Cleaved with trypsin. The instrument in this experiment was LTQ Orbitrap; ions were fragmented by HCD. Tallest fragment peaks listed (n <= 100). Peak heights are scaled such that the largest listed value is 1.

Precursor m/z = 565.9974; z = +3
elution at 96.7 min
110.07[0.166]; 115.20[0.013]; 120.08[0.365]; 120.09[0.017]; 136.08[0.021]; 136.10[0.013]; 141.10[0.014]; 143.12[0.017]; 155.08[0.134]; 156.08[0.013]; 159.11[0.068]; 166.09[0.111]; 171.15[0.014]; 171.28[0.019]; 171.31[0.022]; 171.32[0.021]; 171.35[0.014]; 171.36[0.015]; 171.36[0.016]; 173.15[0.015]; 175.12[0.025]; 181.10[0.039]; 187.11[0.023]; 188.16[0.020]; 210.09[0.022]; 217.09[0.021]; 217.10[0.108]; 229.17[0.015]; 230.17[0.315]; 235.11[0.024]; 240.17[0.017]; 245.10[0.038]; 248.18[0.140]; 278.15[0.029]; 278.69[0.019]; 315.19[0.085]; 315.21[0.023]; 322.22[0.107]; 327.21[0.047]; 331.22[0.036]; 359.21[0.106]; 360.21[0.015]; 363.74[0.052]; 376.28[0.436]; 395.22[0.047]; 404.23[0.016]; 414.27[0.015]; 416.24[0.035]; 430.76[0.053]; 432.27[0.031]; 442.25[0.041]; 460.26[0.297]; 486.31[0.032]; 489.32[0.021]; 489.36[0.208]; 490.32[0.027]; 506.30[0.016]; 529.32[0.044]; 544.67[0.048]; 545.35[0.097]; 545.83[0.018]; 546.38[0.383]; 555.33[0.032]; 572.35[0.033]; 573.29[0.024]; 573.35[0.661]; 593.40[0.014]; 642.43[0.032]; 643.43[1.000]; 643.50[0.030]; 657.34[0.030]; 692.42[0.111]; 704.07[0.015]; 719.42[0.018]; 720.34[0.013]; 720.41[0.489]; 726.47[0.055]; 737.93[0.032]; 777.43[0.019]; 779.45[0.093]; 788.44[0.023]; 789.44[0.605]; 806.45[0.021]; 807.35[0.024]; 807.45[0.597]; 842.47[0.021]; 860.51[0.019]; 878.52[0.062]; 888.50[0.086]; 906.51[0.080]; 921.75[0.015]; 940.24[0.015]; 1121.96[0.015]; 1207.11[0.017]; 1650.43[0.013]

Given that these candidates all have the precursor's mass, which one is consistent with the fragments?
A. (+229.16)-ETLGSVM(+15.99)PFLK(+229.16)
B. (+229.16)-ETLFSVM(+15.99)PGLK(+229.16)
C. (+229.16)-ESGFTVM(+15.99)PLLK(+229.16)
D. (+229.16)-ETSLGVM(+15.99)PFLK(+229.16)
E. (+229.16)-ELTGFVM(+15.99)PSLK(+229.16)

Choice B, (+229.16)-ETLFSVM(+15.99)PGLK(+229.16).

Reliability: 99%
Assignments: 120.08 is Imm-F, 155.08 is int PG, 159.11 is int SV-CO, 187.11 is int SV, 217.10 is int FS-H2O, 230.17 is tag ion, 235.11 is int FS, 245.10 is int M(+15.99)P, 322.22 is y(4)^2, 331.22 is a(1), 359.21 is b(1), 376.28 is y(1), 432.27 is a(2), 442.25 is b(2)-H2O, 460.26 is b(2), 489.36 is y(2), 544.67 is prec-CH4SO^3, 545.35 is a(3), 546.38 is y(3), 555.33 is b(3)-H2O, 573.35 is b(3), 643.43 is y(4), 692.42 is a(4), 720.41 is b(4), 726.47 is y(5)-CH4SO, 779.45 is a(5), 789.44 is b(5)-H2O, 807.45 is b(5), 878.52 is a(6), 888.50 is b(6)-H2O, 906.51 is b(6)